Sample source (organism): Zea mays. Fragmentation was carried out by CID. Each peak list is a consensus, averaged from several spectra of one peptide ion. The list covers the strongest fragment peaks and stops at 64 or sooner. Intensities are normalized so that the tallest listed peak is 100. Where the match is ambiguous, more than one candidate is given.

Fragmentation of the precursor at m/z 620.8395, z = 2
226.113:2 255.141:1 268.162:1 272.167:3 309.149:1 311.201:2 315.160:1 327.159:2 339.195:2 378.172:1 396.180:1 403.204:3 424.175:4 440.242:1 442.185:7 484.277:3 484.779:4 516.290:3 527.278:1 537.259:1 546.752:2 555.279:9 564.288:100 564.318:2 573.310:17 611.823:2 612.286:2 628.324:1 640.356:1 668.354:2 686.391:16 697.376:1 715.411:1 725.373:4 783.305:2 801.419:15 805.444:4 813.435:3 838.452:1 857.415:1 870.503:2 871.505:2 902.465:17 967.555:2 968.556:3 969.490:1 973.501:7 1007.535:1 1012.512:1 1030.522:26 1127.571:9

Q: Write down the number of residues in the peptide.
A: 12 residues.

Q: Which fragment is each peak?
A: 272.167 = y2 +PR, 403.204 = y3 +M, 516.290 = y4 +L, 573.310 = y5 +G, 686.391 = y6 +L, 801.419 = y7 +D, 902.465 = y8 +T, 973.501 = y9 +A, 1030.522 = y10 +G, 1127.571 = y11 +P, 564.288 = y11(2+), 268.162 = b3 +IPG, 339.195 = b4 +A, 440.242 = b5 +T, 668.354 = b7 +DL, 725.373 = b8 +G, 838.452 = b9 +L, 969.490 = b10 +M, 255.141 = y2-NH3, 1012.512 = y10-H2O, 537.259 = b6-H2O, 311.201 = a4, 640.356 = a7, 697.376 = a8, 611.823 = p-H2O(2+), 226.113 = int. PGA, 327.159 = int. PGAT, 442.185 = int. PGATD

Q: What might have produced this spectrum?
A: IPGATDLGLMPR
Assignment confidence: high
Also possible: none close

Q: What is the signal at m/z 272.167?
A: Peak at m/z 272.167, assigned y2: the last 2 residues (PR), charge 1+.